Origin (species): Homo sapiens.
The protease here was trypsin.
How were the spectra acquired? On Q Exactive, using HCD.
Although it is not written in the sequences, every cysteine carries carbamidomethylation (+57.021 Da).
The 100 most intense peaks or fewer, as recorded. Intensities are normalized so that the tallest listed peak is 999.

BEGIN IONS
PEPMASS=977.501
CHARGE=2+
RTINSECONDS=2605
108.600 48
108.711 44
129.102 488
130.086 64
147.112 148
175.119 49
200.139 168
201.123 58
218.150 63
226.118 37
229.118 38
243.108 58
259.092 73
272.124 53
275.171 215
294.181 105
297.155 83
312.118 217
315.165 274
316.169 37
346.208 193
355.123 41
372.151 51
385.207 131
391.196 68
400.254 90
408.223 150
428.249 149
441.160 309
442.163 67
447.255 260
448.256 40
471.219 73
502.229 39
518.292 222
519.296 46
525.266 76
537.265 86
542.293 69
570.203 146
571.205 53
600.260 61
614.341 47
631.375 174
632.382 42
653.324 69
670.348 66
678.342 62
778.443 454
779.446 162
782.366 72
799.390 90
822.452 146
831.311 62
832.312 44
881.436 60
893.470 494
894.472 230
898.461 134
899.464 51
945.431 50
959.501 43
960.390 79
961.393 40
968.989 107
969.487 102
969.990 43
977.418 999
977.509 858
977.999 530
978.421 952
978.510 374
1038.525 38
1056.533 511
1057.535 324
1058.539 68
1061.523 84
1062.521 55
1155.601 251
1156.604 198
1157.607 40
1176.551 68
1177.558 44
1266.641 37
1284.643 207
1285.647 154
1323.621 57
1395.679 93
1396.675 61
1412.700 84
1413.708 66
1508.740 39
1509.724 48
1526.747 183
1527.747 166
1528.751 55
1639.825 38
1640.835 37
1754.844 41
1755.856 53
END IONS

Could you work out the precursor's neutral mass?
Subtract 1.00728 from the m/z and multiply the result by 2: 1952.987 Da.

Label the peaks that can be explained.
[(147.112, "y_1"), (218.150, "y_2"), (275.171, "y_3"), (346.208, "y_4"), (447.255, "y_5"), (518.292, "y_6"), (631.375, "y_7"), (778.443, "y_8"), (893.470, "y_9"), (1056.533, "y_10"), (1155.601, "y_11"), (1284.643, "y_12"), (1412.700, "y_13"), (1526.747, "y_14"), (1639.825, "y_15"), (1754.844, "y_16"), (200.139, "b_2"), (315.165, "b_3"), (428.249, "b_4"), (542.293, "b_5"), (670.348, "b_6"), (799.390, "b_7"), (898.461, "b_8"), (1061.523, "b_9"), (1176.551, "b_10"), (1323.621, "b_11"), (129.102, "y_1-H2O"), (130.086, "y_1-NH3"), (201.123, "y_2-NH3"), (1038.525, "y_10-H2O"), (1266.641, "y_12-H2O"), (1395.679, "y_13-NH3"), (1508.740, "y_14-H2O"), (1509.724, "y_14-NH3"), (297.155, "b_3-H2O"), (525.266, "b_5-NH3"), (653.324, "b_6-NH3"), (782.366, "b_7-NH3"), (881.436, "b_8-NH3"), (400.254, "a_4"), (968.989, "precursor-NH3 2+"), (229.118, "int DI"), (243.108, "int NQ"), (372.151, "int NQE"), (471.219, "int DINQ"), (316.169, "b_3 M+1"), (448.256, "y_5 M+1"), (519.296, "y_6 M+1"), (632.382, "y_7 M+1"), (779.446, "y_8 M+1"), (894.472, "y_9 M+1"), (899.464, "b_8 M+1"), (969.487, "precursor-NH3 2+ M+1"), (969.990, "precursor-NH3 2+ M+2"), (1057.535, "y_10 M+1"), (1058.539, "y_10 M+2"), (1062.521, "b_9 M+1"), (1156.604, "y_11 M+1"), (1157.607, "y_11 M+2"), (1177.558, "b_10 M+1"), (1285.647, "y_12 M+1"), (1396.675, "y_13-NH3 M+1"), (1413.708, "y_13 M+1"), (1527.747, "y_14 M+1"), (1528.751, "y_14 M+2"), (1640.835, "y_15 M+1"), (1755.856, "y_16 M+1")]

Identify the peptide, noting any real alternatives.
AKDINQEVYN[+0.9840]FLATAGAK
Est. probability: 0.99

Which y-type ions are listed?
y1, y2, y3, y4, y5, y6, y7, y8, y9, y10, y11, y12, y13, y14, y15 and y16.